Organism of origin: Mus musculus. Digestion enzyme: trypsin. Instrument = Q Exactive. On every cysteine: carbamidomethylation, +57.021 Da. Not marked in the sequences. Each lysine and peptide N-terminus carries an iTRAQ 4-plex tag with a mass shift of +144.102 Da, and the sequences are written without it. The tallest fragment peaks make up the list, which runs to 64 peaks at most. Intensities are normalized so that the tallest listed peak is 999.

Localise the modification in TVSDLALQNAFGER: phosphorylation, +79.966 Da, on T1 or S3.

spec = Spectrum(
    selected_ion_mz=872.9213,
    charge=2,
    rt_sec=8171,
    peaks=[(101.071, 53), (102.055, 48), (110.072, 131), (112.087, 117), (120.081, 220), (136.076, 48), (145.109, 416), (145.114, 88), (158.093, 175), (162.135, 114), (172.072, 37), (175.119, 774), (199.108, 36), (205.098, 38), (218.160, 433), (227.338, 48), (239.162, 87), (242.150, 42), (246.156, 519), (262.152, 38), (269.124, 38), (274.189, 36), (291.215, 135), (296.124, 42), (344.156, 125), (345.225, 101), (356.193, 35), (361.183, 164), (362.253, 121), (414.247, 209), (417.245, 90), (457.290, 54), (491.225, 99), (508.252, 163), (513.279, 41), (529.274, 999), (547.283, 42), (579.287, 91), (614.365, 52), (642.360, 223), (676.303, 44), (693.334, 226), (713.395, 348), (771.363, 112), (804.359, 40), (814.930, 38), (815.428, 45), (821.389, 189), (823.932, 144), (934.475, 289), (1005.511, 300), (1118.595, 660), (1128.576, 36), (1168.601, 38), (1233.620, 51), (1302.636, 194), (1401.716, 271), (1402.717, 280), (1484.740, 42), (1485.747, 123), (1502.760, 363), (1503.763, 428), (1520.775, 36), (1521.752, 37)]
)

Compatible with b1 at 246.156 and b2 at 345.225: S3. Not compatible: T1. The site turns out to be S3: TVS[Phospho]DLALQNAFGER.

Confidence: 99%
Fragment ions: 175.12 [y1] | 361.18 [y3] | 508.25 [y4] | 579.29 [y5] | 693.33 [y6] | 821.39 [y7] | 934.48 [y8] | 1005.51 [y9] | 1118.60 [y10] | 1233.62 [y11] | 246.16 [b1] | 345.23 [b2] | 158.09 [y1-NH3] | 344.16 [y3-NH3] | 491.23 [y4-NH3] | 676.30 [y6-NH3] | 804.36 [y7-NH3] | 1302.64 [y12-H3PO4] | 1401.72 [y13-H3PO4] | 414.25 [b3-H3PO4] | 529.27 [b4-H3PO4] | 642.36 [b5-H3PO4] | 713.40 [b6-H3PO4] | 218.16 [a1] | 823.93 [precursor-H3PO4++] | 205.10 [FG internal] | 242.15 [LQ internal] | 356.19 [LQN internal] | 101.07 [Q immonium] | 102.06 [E immonium] | 112.09 [R-NH3 immonium] | 120.08 [F immonium] | 145.11 [cleaved tag] | 1402.72 [y13-H3PO4 isotope]